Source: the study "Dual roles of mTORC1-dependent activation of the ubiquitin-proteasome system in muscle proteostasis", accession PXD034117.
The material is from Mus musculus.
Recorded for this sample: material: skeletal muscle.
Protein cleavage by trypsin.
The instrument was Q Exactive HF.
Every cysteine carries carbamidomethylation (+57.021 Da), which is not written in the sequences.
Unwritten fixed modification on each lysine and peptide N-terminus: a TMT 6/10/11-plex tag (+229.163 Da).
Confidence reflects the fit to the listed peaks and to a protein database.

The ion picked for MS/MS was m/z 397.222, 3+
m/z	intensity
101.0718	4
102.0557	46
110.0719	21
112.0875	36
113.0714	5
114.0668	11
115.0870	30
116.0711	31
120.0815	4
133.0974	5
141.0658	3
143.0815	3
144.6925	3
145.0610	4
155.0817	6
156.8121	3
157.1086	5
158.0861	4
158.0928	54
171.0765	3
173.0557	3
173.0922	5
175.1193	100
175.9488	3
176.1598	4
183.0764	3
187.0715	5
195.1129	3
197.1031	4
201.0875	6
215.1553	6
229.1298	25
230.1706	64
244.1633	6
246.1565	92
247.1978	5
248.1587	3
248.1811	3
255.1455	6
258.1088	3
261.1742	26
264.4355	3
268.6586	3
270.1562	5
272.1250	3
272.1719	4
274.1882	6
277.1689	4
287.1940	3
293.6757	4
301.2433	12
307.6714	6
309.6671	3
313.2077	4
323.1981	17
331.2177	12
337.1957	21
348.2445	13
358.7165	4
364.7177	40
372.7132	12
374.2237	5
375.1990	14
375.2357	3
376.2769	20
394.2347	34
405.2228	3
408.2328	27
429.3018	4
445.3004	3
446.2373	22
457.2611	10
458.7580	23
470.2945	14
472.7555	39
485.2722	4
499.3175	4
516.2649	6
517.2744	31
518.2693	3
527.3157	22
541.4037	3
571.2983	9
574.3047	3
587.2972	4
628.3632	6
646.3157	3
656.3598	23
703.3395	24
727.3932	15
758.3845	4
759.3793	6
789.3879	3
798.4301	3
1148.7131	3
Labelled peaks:
- 102.0557: E immonium
- 112.0875: R-NH3 immonium
- 115.0870: int(AA-CO)
- 143.0815: int(AA)
- 157.1086: y1-H2O
- 158.0928: y1-NH3
- 173.0922: int(EA-CO)
- 175.1193: y1
- 183.0764: int(EA-H2O)
- 187.0715: int(GE)
- 201.0875: int(EA)
- 229.1298: y2-NH3
- 230.1706: whole tag
- 244.1633: b2^2+
- 246.1565: y2
- 258.1088: int(GEA)
- 272.1250: int(EAA)
- 331.2177: b1
- 337.1957: b4^2+
- 372.7132: b5^2+
- 375.1990: y3
- 408.2328: b6^2+
- 446.2373: y4
- 470.2945: b2-NH3
- 472.7555: b7^2+
- 517.2744: y5
- 527.3157: b3-NH3
- 646.3157: y6
- 656.3598: b4-NH3
- 703.3395: y7
- 727.3932: b5-NH3
- 798.4301: b6-NH3
Possible sequences: {"TRGEAAEAR": 0.99}
PTMs: only the fixed ones | Formula: C45[13C]4H85N16[15N]O17 | Explained intensity: 62% | Bond coverage: 8 of 8 | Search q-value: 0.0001 | Taxon: Mus musculus